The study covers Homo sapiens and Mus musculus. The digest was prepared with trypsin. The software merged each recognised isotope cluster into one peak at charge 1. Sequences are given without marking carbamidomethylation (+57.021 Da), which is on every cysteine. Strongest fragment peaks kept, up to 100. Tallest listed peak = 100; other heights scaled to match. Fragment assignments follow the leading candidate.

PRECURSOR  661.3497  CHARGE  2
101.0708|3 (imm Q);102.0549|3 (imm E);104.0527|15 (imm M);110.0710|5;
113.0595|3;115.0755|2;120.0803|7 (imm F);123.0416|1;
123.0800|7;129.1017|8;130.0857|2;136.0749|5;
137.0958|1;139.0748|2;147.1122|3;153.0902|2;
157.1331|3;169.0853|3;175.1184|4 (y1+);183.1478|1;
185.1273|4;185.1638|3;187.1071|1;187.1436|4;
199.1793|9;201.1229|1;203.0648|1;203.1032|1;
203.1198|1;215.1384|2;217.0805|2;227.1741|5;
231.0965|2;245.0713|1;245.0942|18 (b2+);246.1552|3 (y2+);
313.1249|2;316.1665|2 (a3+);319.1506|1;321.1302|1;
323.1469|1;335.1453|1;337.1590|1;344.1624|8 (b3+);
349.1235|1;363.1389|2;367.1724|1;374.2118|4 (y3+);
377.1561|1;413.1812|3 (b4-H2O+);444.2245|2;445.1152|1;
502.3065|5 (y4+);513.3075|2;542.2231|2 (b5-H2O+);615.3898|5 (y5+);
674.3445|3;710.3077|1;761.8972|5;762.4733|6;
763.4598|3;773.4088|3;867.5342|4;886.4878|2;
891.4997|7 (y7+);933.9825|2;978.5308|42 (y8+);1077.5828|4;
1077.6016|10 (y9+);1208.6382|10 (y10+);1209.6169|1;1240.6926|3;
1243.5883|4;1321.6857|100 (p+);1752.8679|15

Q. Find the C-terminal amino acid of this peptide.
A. Arginine [R].

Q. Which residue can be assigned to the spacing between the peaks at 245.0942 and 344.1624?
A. A residue mass of 99.0684, that of valine (V), matches the observed gap of 99.0682.

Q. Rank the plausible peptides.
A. [+42.0106]-AMVSEFLKQAR
Chance of being right: 99%

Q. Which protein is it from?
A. Annexin A1 (Anxa1, P10107, Mus musculus), residues 2 to 12.

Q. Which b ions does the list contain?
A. b2 and b3.